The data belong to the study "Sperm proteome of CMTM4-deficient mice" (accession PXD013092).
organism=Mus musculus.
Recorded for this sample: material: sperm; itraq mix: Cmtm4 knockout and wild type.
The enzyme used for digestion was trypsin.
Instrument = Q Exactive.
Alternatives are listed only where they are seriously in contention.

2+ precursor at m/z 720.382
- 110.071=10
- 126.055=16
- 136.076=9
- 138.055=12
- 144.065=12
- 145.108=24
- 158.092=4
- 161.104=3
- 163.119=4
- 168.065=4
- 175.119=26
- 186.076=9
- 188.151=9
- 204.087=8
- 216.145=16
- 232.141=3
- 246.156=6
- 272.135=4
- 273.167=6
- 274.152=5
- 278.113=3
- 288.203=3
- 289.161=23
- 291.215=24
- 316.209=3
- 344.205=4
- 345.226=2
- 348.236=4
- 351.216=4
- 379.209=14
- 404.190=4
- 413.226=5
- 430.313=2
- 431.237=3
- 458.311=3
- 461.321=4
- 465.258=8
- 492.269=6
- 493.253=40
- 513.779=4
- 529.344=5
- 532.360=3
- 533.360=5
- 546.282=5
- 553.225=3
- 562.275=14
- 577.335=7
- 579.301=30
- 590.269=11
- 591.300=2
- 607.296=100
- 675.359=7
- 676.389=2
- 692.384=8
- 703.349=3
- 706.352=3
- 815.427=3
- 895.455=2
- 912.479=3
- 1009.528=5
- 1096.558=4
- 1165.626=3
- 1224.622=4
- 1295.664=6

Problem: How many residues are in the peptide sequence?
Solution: 13 residues long.

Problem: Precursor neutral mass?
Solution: Applying (m/z − 1.00728) × 2 yields 1438.749 Da.

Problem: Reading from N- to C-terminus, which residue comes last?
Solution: Arginine, i.e. R.

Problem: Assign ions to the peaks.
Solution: y(1)+ 175.12, tag ion 145.11, b(1)+ 216.15, a(1)+ 188.15, b(2)+ 273.17, b(4)-H2O+ 413.23, y(9)+ 1009.53, b(3)+ 344.21, y(1)-NH3+ 158.09, y(12)+ 1224.62, y(2)-H2O+ 272.14, y(10)+ 1096.56, y(8)+ 912.48, y(7)+ 815.43, b(4)+ 431.24, a(3)+ 316.21, y(8)-NH3+ 895.46

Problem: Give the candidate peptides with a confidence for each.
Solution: [iTRAQ4plex]-AGASPPPVSELDR
Confidence in the match: 99%
Next best: none

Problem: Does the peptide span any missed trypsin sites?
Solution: Zero.

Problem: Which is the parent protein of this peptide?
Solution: Transmembrane protein 160 (Tmem160, Q9D938), residues 45 to 57.

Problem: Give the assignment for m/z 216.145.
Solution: At m/z 216.145 the ion is b(1)+, which denotes the first residue (A), charge 1+.